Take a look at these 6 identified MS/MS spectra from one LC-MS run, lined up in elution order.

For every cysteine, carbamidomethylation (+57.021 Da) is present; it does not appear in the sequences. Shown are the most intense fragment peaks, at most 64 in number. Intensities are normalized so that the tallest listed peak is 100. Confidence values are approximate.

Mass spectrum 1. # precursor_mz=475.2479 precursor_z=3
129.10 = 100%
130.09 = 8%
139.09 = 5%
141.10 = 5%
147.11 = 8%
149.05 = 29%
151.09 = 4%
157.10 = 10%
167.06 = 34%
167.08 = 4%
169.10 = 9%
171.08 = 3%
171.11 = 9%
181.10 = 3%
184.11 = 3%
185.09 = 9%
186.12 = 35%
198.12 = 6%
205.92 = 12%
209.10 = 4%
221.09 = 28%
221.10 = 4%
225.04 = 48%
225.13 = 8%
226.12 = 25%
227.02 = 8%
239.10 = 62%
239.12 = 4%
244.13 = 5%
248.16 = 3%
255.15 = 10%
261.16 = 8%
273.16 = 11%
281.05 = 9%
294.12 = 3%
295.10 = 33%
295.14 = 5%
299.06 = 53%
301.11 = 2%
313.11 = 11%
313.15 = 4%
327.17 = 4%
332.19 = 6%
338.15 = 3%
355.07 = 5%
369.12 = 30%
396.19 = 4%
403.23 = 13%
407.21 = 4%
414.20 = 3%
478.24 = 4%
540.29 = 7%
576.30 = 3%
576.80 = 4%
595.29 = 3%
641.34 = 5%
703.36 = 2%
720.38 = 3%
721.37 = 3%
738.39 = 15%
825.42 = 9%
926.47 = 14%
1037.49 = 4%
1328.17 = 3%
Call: GKSPQTSPTHAANK
Confidence in the match: 99%
Modifications: none; Calculated monoisotopic mass: 1422.7215 Da; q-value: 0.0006
Peak assignments:
129.10	y1-H2O
130.09	y1-NH3
147.11	y1
169.10	b2-NH3
186.12	b2
244.13	y2-NH3
255.15	b3-H2O
261.16	y2
273.16	b3
295.14	internal SPQ-H2O
313.15	internal SPQ
327.17	internal PQT
332.19	y3
403.23	y4
407.21	internal PTHA
414.20	internal SPQT
478.24	internal PTHAA
540.29	y5
576.30	y11^2+
576.80	y11^2+ M+1
641.34	y6
720.38	y7-H2O
738.39	y7
825.42	y8
926.47	y9
1037.49	y10-NH3

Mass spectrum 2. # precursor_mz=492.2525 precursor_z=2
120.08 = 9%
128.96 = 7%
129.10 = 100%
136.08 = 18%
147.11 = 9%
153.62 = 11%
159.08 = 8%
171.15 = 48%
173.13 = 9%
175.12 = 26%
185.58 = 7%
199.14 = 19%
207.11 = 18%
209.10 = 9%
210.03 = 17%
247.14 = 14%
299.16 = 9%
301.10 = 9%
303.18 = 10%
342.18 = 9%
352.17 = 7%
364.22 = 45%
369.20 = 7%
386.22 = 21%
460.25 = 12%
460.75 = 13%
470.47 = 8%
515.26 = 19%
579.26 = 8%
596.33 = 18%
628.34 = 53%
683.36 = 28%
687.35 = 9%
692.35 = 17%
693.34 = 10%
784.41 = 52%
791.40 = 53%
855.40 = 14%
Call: KYIEM[+15.9949]GAR
Confidence in the match: 90%
Modifications: oxidation on M5; Calculated monoisotopic mass: 982.4906 Da; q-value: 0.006
Peak assignments:
136.08	immonium Y
175.12	y1
303.18	y3
386.22	y4-CH4SO
460.25	precursor-CH4SO^2+
460.75	precursor-CH4SO^2+ M+1
515.26	y5-CH4SO
579.26	y5
628.34	y6-CH4SO
692.35	y6
791.40	y7-CH4SO
855.40	y7

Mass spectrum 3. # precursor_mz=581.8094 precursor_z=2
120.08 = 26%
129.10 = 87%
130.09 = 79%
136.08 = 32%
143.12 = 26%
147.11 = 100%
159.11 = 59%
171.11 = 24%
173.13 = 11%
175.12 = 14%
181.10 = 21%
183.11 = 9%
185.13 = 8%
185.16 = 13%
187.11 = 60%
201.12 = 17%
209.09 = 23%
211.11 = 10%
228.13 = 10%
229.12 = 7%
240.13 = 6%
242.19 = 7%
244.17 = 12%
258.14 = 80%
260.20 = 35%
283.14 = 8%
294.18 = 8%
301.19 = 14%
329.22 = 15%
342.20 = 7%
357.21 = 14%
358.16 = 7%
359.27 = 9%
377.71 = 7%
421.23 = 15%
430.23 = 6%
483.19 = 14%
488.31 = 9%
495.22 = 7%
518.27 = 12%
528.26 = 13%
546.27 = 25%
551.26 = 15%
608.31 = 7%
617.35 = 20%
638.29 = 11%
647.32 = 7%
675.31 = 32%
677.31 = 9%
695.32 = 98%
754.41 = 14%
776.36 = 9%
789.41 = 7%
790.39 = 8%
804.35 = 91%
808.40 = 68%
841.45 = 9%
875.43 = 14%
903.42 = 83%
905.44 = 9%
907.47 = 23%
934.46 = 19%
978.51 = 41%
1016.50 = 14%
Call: [-17.0265]-QPLSHEEVIK
Confidence in the match: 99%
Modifications: cyclisation to pyroglutamate on the N-terminus; Calculated monoisotopic mass: 1161.6030 Da; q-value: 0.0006
Peak assignments:
129.10	y1-H2O
130.09	y1-NH3
147.11	y1
181.10	a2
209.09	b2
242.19	y2-H2O
260.20	y2
294.18	a3
342.20	internal EVI
358.16	internal EEV
359.27	y3
377.71	y6^2+
421.23	y7^2+
483.19	internal SHEE
488.31	y4
495.22	internal HEEV
518.27	a5
528.26	b5-H2O
546.27	b5
617.35	y5
647.32	a6
675.31	b6
754.41	y6
776.36	a7
804.35	b7
841.45	y7
875.43	a8
903.42	b8
1016.50	b9
Another precursor seems to contribute: SVAVLGSGTMSR (2+), giving y1 175.12, b2 187.11, b3 258.14, b4 357.21, y5 551.26, y6 638.29, y7 695.32, y8 808.40, y9 907.47, y10 978.51

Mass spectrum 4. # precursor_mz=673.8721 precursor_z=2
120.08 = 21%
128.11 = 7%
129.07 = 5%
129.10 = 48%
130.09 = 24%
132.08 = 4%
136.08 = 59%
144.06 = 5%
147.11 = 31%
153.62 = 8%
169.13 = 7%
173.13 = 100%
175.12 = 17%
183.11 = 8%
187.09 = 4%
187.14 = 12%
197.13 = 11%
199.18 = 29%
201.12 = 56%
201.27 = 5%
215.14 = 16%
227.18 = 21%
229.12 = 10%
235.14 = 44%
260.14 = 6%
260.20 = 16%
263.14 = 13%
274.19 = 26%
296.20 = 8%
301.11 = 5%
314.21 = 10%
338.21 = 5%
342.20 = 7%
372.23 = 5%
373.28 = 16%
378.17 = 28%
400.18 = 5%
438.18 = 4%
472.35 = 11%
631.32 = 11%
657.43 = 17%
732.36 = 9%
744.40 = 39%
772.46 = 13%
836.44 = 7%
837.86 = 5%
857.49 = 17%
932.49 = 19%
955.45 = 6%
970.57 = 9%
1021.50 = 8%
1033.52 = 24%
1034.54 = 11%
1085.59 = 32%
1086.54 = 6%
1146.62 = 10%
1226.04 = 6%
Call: SILTCDGQVLLK
Confidence in the match: 99%
Modifications: only the fixed ones; Calculated monoisotopic mass: 1345.7275 Da; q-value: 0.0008
Peak assignments:
129.10	y1-H2O
130.09	y1-NH3
147.11	y1
173.13	a2
183.11	b2-H2O
201.12	b2
260.20	y2
296.20	b3-H2O
314.21	b3
373.28	y3
400.18	internal DGQV
472.35	y4
657.43	y6
772.46	y7
932.49	y8
1146.62	y10

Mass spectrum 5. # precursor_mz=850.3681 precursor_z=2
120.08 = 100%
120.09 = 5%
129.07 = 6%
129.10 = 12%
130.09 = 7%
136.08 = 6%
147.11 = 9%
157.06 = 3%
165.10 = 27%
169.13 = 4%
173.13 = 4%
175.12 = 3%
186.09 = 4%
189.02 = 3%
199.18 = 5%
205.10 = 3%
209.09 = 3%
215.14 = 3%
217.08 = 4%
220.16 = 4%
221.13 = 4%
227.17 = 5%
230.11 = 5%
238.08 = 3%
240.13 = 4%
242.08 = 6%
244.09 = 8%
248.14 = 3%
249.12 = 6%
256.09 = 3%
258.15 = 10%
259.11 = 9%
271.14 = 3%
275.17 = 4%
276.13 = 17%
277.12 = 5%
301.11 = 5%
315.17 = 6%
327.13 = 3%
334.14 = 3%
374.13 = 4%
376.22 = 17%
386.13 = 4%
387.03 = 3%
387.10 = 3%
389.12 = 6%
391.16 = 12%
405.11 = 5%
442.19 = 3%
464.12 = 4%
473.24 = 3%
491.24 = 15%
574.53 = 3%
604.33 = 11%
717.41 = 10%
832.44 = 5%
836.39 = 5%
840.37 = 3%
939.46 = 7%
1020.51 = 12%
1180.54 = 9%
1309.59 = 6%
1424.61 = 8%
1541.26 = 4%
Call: FQDECGMDLLDTQK
Confidence in the match: 99%
Modifications: only the fixed ones; Calculated monoisotopic mass: 1698.7229 Da; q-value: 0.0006
Peak assignments:
120.08	immonium F
129.10	y1-H2O
130.09	y1-NH3
147.11	y1
199.18	internal LL-CO
217.08	internal DT
227.17	internal LL
230.11	internal TQ
244.09	internal QD
248.14	a2
258.15	y2-NH3
259.11	b2-NH3
275.17	y2
276.13	b2
374.13	b3-NH3
376.22	y3
387.10	internal DEC-H2O
391.16	b3
405.11	internal DEC
464.12	internal CGMD
473.24	y4-H2O
491.24	y4
604.33	y5
717.41	y6
832.44	y7
1020.51	y9
1180.54	y10
1309.59	y11
1424.61	y12

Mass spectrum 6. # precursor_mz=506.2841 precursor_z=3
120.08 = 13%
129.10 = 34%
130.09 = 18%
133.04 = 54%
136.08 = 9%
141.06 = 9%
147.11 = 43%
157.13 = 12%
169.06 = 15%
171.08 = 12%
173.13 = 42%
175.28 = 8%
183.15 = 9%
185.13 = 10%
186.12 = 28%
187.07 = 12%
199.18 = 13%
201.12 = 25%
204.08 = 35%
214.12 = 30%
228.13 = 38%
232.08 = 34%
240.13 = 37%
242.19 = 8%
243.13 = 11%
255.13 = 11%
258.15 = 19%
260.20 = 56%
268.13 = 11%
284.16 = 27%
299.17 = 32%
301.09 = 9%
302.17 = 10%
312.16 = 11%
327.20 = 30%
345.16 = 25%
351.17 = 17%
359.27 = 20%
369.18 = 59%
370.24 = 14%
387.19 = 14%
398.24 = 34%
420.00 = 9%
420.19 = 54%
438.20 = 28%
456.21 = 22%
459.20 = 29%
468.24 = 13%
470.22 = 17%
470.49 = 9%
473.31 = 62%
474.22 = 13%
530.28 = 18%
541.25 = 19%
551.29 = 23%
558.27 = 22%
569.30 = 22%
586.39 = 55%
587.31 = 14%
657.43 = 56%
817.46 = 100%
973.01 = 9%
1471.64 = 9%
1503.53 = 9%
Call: EGVTSLICAINVLK
Confidence in the match: 99%
Modifications: only the fixed ones; Calculated monoisotopic mass: 1515.8331 Da; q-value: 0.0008
Peak assignments:
129.10	y1-H2O
130.09	y1-NH3
133.04	immonium C(cam)
147.11	y1
169.06	b2-H2O
187.07	b2
242.19	y2-H2O
258.15	a3
260.20	y2
268.13	b3-H2O
284.16	internal TSL-H2O
299.17	internal AIN
302.17	internal TSL
327.20	internal INV
345.16	internal ICA
359.27	y3
369.18	b4-H2O
387.19	b4
398.24	internal AINV
456.21	b5-H2O
459.20	internal CAIN
473.31	y4
474.22	b5
569.30	b6-H2O
586.39	y5
587.31	b6
657.43	y6
817.46	y7

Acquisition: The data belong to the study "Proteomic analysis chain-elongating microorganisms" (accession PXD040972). Experimental condition: organism: Clostridium kluyveri-dominated enrichment culture; material: cell pellet; medium: mineral medium. Proteolysis: trypsin. The spectra come from Q Exactive, and fragmentation was by HCD.